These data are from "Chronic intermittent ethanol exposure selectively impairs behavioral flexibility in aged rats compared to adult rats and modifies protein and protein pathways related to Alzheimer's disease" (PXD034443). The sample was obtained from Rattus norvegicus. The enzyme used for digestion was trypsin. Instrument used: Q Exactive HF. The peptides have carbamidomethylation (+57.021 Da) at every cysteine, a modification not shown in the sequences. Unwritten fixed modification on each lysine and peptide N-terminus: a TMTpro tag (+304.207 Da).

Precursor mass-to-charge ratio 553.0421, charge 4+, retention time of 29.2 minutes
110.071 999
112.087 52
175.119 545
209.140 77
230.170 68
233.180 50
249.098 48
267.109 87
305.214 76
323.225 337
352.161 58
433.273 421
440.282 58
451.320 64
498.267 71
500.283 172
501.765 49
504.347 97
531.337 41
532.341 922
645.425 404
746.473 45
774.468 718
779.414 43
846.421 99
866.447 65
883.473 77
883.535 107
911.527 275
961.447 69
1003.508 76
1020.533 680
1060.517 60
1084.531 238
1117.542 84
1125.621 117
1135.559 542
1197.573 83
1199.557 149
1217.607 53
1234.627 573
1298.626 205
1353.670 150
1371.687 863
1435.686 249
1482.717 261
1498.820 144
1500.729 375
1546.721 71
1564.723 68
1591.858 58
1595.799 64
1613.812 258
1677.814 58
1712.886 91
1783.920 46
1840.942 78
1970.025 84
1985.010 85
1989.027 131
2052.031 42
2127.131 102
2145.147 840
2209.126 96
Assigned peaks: 175.119 = y1 +R | 500.283 = y4 +PLD | 1084.531 = y9 | 1199.557 = y10 +D | 1298.626 = y11 +V | 1435.686 = y12 +H | 1564.723 = y13 +E | 1677.814 = y14 +I | 433.273 = b2 +GA | 532.341 = b3 +V | 645.425 = b4 +I | 774.468 = b5 +E | 911.527 = b6 +H | 1125.621 = b8 +VD | 883.473 = y8-CH4SO | 1020.533 = y9-CH4SO | 1135.559 = y10-CH4SO | 1234.627 = y11-CH4SO | 1371.687 = y12-CH4SO | 1500.729 = y13-CH4SO | 1546.721 = y13-H2O | 1613.812 = y14-CH4SO | 1712.886 = y15-CH4SO | 1783.920 = y16-CH4SO | 504.347 = a3 | 746.473 = a5 | 883.535 = a6 | 249.098 = int EH-H2O | 267.109 = int EH | 352.161 = int HVD | 110.071 = H immonium | 112.087 = R-NH3 immonium | 305.214 = whole tag
Top hit: GAVIEHVDHSGM[+15.9949]RPLDR, confident
Modifications: oxidation on M12 | Theoretical neutral mass: 2208.1394 Da | Explained intensity: 73% | Cleavages seen: 9 of 16 | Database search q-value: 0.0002 | Protein: Protein TANC1 (Tanc1, Q6F6B3) | Location: 1224-1240 | Measured neutral mass: 2208.139 Da | Order not fixed by the main ion series: G1-A2, H9-R13, P14-D16